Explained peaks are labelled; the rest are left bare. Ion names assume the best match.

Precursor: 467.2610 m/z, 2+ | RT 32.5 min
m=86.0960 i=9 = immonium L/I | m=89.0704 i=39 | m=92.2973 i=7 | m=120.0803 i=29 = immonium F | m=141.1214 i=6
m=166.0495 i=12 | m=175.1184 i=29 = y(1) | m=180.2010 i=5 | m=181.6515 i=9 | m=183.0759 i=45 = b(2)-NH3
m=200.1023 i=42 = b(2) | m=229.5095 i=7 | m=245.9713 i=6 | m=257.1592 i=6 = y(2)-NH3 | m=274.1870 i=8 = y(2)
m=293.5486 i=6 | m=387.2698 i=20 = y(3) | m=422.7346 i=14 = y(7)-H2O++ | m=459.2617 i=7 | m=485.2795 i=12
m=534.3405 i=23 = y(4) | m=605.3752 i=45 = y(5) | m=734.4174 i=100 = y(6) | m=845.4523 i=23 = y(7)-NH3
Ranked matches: {"AQEAFLVR": "near certain"}
Matched intensity: 77%; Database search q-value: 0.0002; From protein: Fructose-bisphosphate aldolase 6, cytosolic (FBA6, Q9SJQ9)

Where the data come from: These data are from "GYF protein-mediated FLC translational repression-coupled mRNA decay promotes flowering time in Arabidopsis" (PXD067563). Taxonomy: Arabidopsis thaliana. Sample details: material: seedlings; time: 1 week old; genotype: wild type; treatment: GFP-Trap pull-down; extract: GFP-Trap immunoprecipitate, on-bead digest. Protease: trypsin. Instrument: Orbitrap Eclipse (fragmentation by HCD).